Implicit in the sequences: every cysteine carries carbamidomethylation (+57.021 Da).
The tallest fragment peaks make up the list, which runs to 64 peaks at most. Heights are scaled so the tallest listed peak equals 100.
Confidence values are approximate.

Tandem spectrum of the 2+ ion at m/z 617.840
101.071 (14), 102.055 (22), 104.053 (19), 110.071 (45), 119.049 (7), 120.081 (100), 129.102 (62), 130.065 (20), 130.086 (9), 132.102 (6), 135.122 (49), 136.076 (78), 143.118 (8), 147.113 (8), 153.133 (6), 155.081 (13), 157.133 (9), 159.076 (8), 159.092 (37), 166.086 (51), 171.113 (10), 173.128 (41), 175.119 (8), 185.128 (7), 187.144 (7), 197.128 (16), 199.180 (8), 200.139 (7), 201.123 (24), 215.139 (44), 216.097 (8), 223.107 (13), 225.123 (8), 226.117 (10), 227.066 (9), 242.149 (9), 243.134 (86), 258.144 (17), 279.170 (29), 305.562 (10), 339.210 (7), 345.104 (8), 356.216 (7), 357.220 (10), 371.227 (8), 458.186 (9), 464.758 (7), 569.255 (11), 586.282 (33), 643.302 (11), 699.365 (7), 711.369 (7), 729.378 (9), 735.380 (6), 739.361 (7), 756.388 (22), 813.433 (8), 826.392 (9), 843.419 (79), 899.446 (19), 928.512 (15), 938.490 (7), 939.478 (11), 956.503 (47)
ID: SLGLKDDNIIF
Conf.: almost certain, 99%
Mods: none; Matched intensity: 36%; Termini: one end was not made by the enzyme
Explained peaks: immonium F = 120.08, y_1 = 166.09, a_2 = 173.13, b_2 = 201.12, b_3 = 258.14, y_2 = 279.17, internal-DDN = 345.10, b_4 = 371.23, internal-DDNI = 458.19, b_7-H2O = 711.37, b_7 = 729.38, b_8-NH3 = 826.39, b_8 = 843.42, a_9 = 928.51, b_9-H2O = 938.49, b_9-NH3 = 939.48, b_9 = 956.50

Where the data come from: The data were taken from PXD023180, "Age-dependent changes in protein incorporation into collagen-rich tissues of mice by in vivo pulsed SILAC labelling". Material from Mus musculus was analysed. The sample: treatment: pulsed SILAC heavy lysine diet. Digest: trypsin. The method of fragmentation was HCD.